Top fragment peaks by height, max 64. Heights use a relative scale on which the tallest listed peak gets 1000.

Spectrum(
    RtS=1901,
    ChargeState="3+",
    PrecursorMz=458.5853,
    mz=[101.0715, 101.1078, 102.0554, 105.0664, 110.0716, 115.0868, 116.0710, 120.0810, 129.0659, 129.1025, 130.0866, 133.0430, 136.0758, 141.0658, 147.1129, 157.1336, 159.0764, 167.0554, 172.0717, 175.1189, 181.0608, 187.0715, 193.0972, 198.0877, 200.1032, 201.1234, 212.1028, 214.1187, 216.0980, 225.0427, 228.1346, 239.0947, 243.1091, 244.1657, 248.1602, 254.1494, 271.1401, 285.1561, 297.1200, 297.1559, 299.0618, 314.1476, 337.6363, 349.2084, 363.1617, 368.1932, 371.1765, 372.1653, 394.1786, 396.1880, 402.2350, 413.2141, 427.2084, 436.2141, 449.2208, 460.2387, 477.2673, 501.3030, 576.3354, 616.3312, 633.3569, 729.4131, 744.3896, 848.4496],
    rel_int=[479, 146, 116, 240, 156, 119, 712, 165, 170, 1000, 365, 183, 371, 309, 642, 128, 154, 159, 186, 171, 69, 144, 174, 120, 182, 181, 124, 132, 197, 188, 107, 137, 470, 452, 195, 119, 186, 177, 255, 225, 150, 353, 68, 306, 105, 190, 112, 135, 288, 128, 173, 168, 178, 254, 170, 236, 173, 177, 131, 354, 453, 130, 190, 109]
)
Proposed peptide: VNGAAISQGVQTTK (99%)
Chemical formula: C57H100N18O21
Calculated monoisotopic mass: 1372.7310 Da
Precursor error: +2.2 ppm
Bond coverage: 10 of 13
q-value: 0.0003
Protein match: Immmunoglobulin lambda light chain variable region (IGL, A0A0A1E6L5)
Neutral mass: 1372.734 Da
Residues the ladder does not order: V1-N2, S7-Q8
Assigned peaks:
147.1129,y1 +K
248.1602,y2 +T
349.2084,y3 +T
477.2673,y4 +Q
576.3354,y5 +V
633.3569,y6 +G
848.4496,y8 +SQ
214.1187,b2 +VN
271.1401,b3 +G
413.2141,b5 +AA
129.1025,y1-H2O
130.0866,y1-NH3
116.0710,y2-NH3^2+
460.2387,y4-NH3
616.3312,y6-NH3
744.3896,y7-NH3
396.1880,b5-NH3
200.1032,internal GAA
243.1091,internal NGA
285.1561,internal QGV
314.1476,internal NGAA
101.0715,immonium Q
101.1078,immonium K

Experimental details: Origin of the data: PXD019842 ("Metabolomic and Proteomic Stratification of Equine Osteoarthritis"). The sample derives from Equus caballus. Sample conditions: material: synovial fluid; extract: ProteoMiner depleted. The protease here was trypsin. MS instrument: Q Exactive.